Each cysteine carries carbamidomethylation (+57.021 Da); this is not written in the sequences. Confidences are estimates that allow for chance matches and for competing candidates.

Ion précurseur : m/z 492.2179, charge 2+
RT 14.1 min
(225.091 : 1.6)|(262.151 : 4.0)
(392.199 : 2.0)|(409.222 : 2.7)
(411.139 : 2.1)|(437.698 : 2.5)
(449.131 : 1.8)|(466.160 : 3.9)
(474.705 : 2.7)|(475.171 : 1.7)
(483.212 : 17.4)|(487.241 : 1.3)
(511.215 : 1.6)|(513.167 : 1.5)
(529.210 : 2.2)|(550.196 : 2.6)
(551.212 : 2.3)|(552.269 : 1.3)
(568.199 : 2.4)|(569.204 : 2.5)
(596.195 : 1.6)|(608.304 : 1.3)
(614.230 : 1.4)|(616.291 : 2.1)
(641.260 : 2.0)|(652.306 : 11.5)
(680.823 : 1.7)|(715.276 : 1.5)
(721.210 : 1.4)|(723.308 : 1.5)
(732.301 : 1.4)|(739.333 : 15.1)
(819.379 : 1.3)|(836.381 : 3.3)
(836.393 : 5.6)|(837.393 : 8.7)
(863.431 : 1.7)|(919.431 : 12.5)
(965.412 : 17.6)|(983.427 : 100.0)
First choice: M(+15.99)PSNEFSR
Confidence in the match: confident
Modifications: oxidation on M1
Molecular formula: C40H62N12O15S
Calculated monoisotopic mass: 982.4178 Da
Precursor mass error: +3.5 ppm
Share of listed intensity explained: 63%
Backbone bonds with an ion: 5 of 7
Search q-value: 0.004
From protein: Proliferating cellular nuclear antigen 1 (PCNA, Q9M7Q7)
Location: 139-146
Species: Arabidopsis thaliana
Peak identities: prec at 983.43; prec-H2O^2 at 483.21; y6 at 739.33; y5 at 652.31; y7 at 836.39; y2 at 262.15; y3 at 409.22; y3-NH3 at 392.20; b5-CH4SO at 511.22

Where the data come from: The sample analysed here came from Arabidopsis thaliana. Recorded for this sample: material: flower buds; genotype: pPCNA1-PCNA1-TagRFP expressing; treatment: pull-down with RFP-Trap; extract: formaldehyde cross-linked RFP-Trap immunoprecipitate. Proteins were proteolysed with trypsin. The measurements were made on timsTOF Pro 2.